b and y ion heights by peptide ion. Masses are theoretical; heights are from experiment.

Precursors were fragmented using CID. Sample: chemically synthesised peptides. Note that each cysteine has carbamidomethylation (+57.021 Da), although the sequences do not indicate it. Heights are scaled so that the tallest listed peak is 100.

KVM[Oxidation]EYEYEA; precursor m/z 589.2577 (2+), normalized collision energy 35
> 219.10/3 "y2"
> 228.17/1 "b2"
> 375.21/3 "b3"
> 382.16/6 "y3"
> 398.68/1 "b6++"
> 480.21/9 "b7++"
> 504.25/4 "b4"
> 511.20/3 "y4"
> 544.73/100 "b8++"
> 667.31/8 "b5"
> 674.27/2 "y5"
> 796.35/21 "b6"
> 803.31/2 "y6"
> 950.34/1 "y7"
> 959.42/20 "b7"
> 1049.41/1 "y8"
> 1088.46/3 "b8"

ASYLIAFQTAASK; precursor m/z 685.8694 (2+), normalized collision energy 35
> 234.14/9 "y2"
> 305.18/23 "y3"
> 322.14/7 "b3"
> 376.22/17 "y4"
> 412.22/1 "y8++"
> 435.22/25 "b4"
> 468.76/1 "y9++"
> 477.27/23 "y5"
> 525.30/1 "y10++"
> 548.31/36 "b5"
> 605.33/20 "y6"
> 606.83/13 "y11++"
> 619.34/34 "b6"
> 650.35/1 "y12++"
> 752.39/63 "y7"
> 766.41/16 "b7"
> 823.43/100 "y8"
> 894.47/16 "b8"
> 936.51/47 "y9"
> 995.52/17 "b9"
> 1049.60/13 "y10"
> 1066.56/25 "b10"
> 1137.59/21 "b11"
> 1212.66/1 "y11"
> 1224.63/8 "b12"
> 1299.69/1 "y12"

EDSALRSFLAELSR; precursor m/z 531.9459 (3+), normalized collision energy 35
> 175.12/5 "y1"
> 188.12/1 "y3++"
> 245.08/3 "b2"
> 252.64/4 "y4++"
> 262.15/21 "y2"
> 288.16/28 "y5++"
> 332.11/1 "b3"
> 344.70/24 "y6++"
> 375.24/45 "y3"
> 403.15/1 "b4"
> 418.24/3 "y7++"
> 453.72/7 "b8++"
> 461.75/1 "y8++"
> 504.28/61 "y4"
> 510.26/24 "b9++"
> 516.23/1 "b5"
> 539.80/26 "y9++"
> 545.78/5 "b10++"
> 575.31/100 "y5"
> 596.35/22 "y10++"
> 610.30/7 "b11++"
> 631.86/7 "y11++"
> 666.84/5 "b12++"
> 672.33/1 "b6"
> 675.38/25 "y12++"
> 688.40/50 "y6"
> 710.36/3 "b13++"
> 732.89/1 "y13++"
> 759.36/1 "b7"
> 835.47/1 "y7"
> 906.43/3 "b8"
> 922.50/1 "y8"
> 1019.52/2 "b9"
> 1090.55/1 "b10"

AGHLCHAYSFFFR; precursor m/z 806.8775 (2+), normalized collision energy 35
> 266.12/21 "b3"
> 322.19/5 "y2"
> 374.17/3 "b7++"
> 379.21/20 "b4"
> 469.23/12 "y7++"
> 469.26/12 "y3"
> 499.22/2 "b9++"
> 537.76/6 "y8++"
> 539.24/30 "b5"
> 616.32/17 "y4"
> 617.78/11 "y9++"
> 646.29/4 "b11++"
> 674.32/17 "y10++"
> 676.30/35 "b6"
> 703.36/35 "y5"
> 742.85/76 "y11++"
> 747.34/30 "b7"
> 771.36/23 "y12++"
> 866.42/51 "y6"
> 910.40/24 "b8"
> 937.46/61 "y7"
> 997.43/6 "b9"
> 1074.52/73 "y8"
> 1144.50/10 "b10"
> 1234.55/100 "y9"
> 1291.57/7 "b11"
> 1347.63/26 "y10"
> 1438.64/14 "b12"

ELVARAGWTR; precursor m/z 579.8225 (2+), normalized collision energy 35
> 175.12/7 "y1"
> 243.13/9 "b2"
> 276.17/3 "y2"
> 285.17/1 "b5++"
> 320.69/1 "b6++"
> 342.20/2 "b3"
> 373.71/2 "y6++"
> 409.23/5 "y7++"
> 413.24/2 "b4"
> 442.24/1 "b8++"
> 458.76/8 "y8++"
> 462.25/4 "y3"
> 492.77/1 "b9++"
> 515.30/100 "y9++"
> 519.27/17 "y4"
> 569.34/9 "b5"
> 590.30/32 "y5"
> 640.38/2 "b6"
> 697.40/4 "b7"
> 746.41/1 "y6"
> 817.44/1 "y7"
> 883.48/8 "b8"
> 916.51/1 "y8"
> 984.53/16 "b9"

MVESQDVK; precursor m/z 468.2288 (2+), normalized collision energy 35
> 147.11/1 "y1"
> 231.12/29 "b2"
> 245.14/1 "y4++"
> 246.18/10 "y2"
> 353.17/1 "y6++"
> 360.16/7 "b3"
> 361.21/3 "y3"
> 402.71/2 "y7++"
> 447.19/3 "b4"
> 489.27/2 "y4"
> 575.25/1 "b5"
> 576.30/17 "y5"
> 690.28/11 "b6"
> 705.34/100 "y6"
> 789.34/3 "b7"
> 804.41/14 "y7"

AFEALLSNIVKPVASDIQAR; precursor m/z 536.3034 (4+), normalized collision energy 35
> 175.12/1 "y1"
> 219.11/54 "b2"
> 244.15/1 "y4++"
> 246.16/3 "y2"
> 301.67/1 "y5++"
> 345.18/3 "y6++"
> 348.16/27 "b3"
> 374.21/12 "y3"
> 395.23/7 "y11+++"
> 419.19/24 "b4"
> 430.24/4 "y8++"
> 432.93/2 "y12+++"
> 470.94/8 "y13+++"
> 487.30/6 "y4"
> 532.28/1 "b5"
> 542.81/4 "y10++"
> 575.34/12 "y16+++"
> 599.02/16 "y17+++"
> 602.33/2 "y5"
> 642.03/100 "y18+++"
> 642.37/100 "b12++"
> 645.36/27 "b6"
> 689.36/4 "y6"
> 691.06/14 "y19+++"
> 691.91/8 "b13++"
> 705.91/3 "y13++"
> 727.42/1 "b14++"
> 732.39/10 "b7"
> 760.39/3 "y7"
> 828.45/10 "b16++"
> 846.44/17 "b8"
> 859.46/3 "y8"
> 862.51/2 "y16++"
> 885.00/7 "b17++"
> 956.52/1 "y9"
> 959.52/2 "b9"
> 1058.59/1 "b10"
> 1186.68/2 "b11"

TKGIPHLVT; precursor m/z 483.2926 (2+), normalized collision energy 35
> 219.13/5 "y2"
> 230.15/9 "b2"
> 235.14/3 "y4++"
> 249.16/1 "b5++"
> 287.17/1 "b3"
> 317.69/4 "b6++"
> 332.22/1 "y3"
> 368.72/1 "y7++"
> 374.23/26 "b7++"
> 400.26/48 "b4"
> 423.76/100 "b8++"
> 432.77/5 "y8++"
> 469.28/3 "y4"
> 497.31/1 "b5"
> 566.33/73 "y5"
> 634.37/7 "b6"
> 679.41/1 "y6"
> 736.44/23 "y7"
> 747.45/12 "b7"
> 846.52/4 "b8"
> 864.53/1 "y8"

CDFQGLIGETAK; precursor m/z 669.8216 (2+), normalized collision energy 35
> 218.15/2 "y2"
> 276.06/22 "b2"
> 309.68/1 "y6++"
> 319.20/13 "y3"
> 423.13/33 "b3"
> 448.24/7 "y4"
> 458.76/1 "y9++"
> 505.26/100 "y5"
> 532.29/4 "y10++"
> 551.19/28 "b4"
> 608.21/7 "b5"
> 618.35/49 "y6"
> 721.30/17 "b6"
> 731.43/13 "y7"
> 788.45/88 "y8"
> 834.38/43 "b7"
> 891.40/5 "b8"
> 916.51/35 "y9"
> 1020.45/9 "b9"
> 1063.58/33 "y10"
> 1121.49/3 "b10"
> 1178.61/3 "y11"
> 1192.53/7 "b11"

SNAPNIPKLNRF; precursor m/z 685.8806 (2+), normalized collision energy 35
> 202.08/2 "b2"
> 273.12/3 "b3"
> 322.19/2 "y2"
> 370.17/1 "b4"
> 436.23/6 "y3"
> 444.28/1 "y7++"
> 468.27/1 "b9++"
> 484.22/3 "b5"
> 501.30/2 "y8++"
> 525.29/1 "b10++"
> 549.31/5 "y4"
> 549.82/94 "y9++"
> 585.34/35 "y10++"
> 597.30/13 "b6"
> 603.34/8 "b11++"
> 642.36/4 "y11++"
> 677.41/11 "y5"
> 694.35/1 "b7"
> 774.46/100 "y6"
> 822.45/1 "b8"
> 887.55/7 "y7"
> 935.53/3 "b9"
> 1001.59/4 "y8"
> 1049.57/2 "b10"
> 1098.64/20 "y9"
> 1169.68/2 "y10"
> 1205.67/1 "b11"

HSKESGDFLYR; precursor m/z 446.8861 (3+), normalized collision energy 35
> 169.59/1 "y2++"
> 175.12/14 "y1"
> 177.10/1 "b3++"
> 225.10/10 "b2"
> 226.14/4 "y3++"
> 241.62/4 "b4++"
> 285.14/5 "b5++"
> 299.67/15 "y4++"
> 313.65/7 "b6++"
> 338.18/78 "y2"
> 353.19/17 "b3"
> 357.18/2 "y5++"
> 371.16/81 "b7++"
> 429.21/6 "y7++"
> 444.70/1 "b8++"
> 451.27/53 "y3"
> 482.24/4 "b4"
> 501.24/10 "b9++"
> 557.78/10 "y9++"
> 569.27/5 "b5"
> 582.77/2 "b10++"
> 598.33/100 "y4"
> 601.30/39 "y10++"
> 626.29/7 "b6"
> 713.36/19 "y5"
> 741.32/8 "b7"
> 770.38/13 "y6"
> 857.42/9 "y7"
> 888.38/2 "b8"
> 986.46/7 "y8"
> 1001.47/1 "b9"

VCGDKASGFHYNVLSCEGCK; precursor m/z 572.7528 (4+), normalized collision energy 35
> 247.11/1 "y4++"
> 260.11/2 "b2"
> 280.63/1 "b5++"
> 307.14/1 "y2"
> 316.15/1 "b6++"
> 317.13/1 "b3"
> 327.12/4 "y5++"
> 359.66/1 "b7++"
> 364.16/6 "y3"
> 370.64/11 "y6++"
> 388.17/1 "b8++"
> 427.18/4 "y7++"
> 432.15/1 "b4"
> 446.20/1 "b12+++"
> 456.20/1 "y11+++"
> 461.71/1 "b9++"
> 493.21/9 "y4"
> 516.91/4 "b14+++"
> 524.23/1 "y13+++"
> 530.24/4 "b10++"
> 533.74/1 "y9++"
> 545.92/24 "b15+++"
> 560.25/2 "b5"
> 576.92/1 "y15+++"
> 599.27/1 "b16+++"
> 611.77/1 "b11++"
> 615.27/1 "y10++"
> 619.62/1 "y16+++"
> 631.29/1 "b6"
> 642.28/2 "b17+++"
> 653.24/10 "y5"
> 657.96/1 "y17+++"
> 661.29/1 "b18+++"
> 668.79/7 "b12++"
> 676.97/4 "y18+++"
> 683.80/1 "y11++"
> 714.63/1 "b19+++"
> 718.32/100 "b7"
> 718.32/100 "b13++"
> 730.31/3 "y19+++"
> 740.27/46 "y6"
> 757.33/1 "y12++"
> 774.87/22 "b14++"
> 775.34/22 "b8"
> 785.84/1 "y13++"
> 818.38/8 "b15++"
> 829.36/1 "y14++"
> 853.35/5 "y7"
> 898.40/2 "b16++"
> 922.41/1 "b9"
> 928.92/1 "y16++"
> 952.42/1 "y8"
> 962.92/1 "b17++"
> 986.44/1 "y17++"
> 991.43/1 "b18++"
> 1059.47/1 "b10"
> 1066.47/1 "y9"
> 1071.45/1 "b19++"
> 1229.53/1 "y10"
> 1336.57/1 "b12"
> 1548.73/1 "b14"

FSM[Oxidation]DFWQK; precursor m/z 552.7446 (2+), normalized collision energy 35
> 235.11/27 "b2"
> 275.17/11 "y2"
> 362.18/1 "y5++"
> 382.14/7 "b3"
> 435.69/37 "y6++"
> 461.25/36 "y3"
> 479.21/30 "y7++"
> 497.17/27 "b4"
> 608.32/44 "y4"
> 644.24/16 "b5"
> 723.35/63 "y5"
> 830.32/14 "b6"
> 870.38/100 "y6"
> 957.41/43 "y7"
> 958.38/40 "b7"

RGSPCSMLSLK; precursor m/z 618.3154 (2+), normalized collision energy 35
> 214.13/1 "b2"
> 260.20/17 "y2"
> 296.18/1 "y5++"
> 301.16/8 "b3"
> 323.14/1 "b6++"
> 347.23/31 "y3"
> 388.66/5 "b7++"
> 398.21/1 "b4"
> 445.20/11 "b8++"
> 460.31/15 "y4"
> 468.24/4 "y8++"
> 488.72/23 "b9++"
> 511.75/6 "y9++"
> 540.26/3 "y10++"
> 545.26/5 "b10++"
> 558.25/13 "b5"
> 591.35/21 "y5"
> 645.28/22 "b6"
> 678.39/7 "y6"
> 776.32/54 "b7"
> 838.42/2 "y7"
> 889.40/80 "b8"
> 935.47/9 "y8"
> 976.43/86 "b9"
> 1022.50/1 "y9"
> 1079.52/10 "y10"
> 1089.52/100 "b10"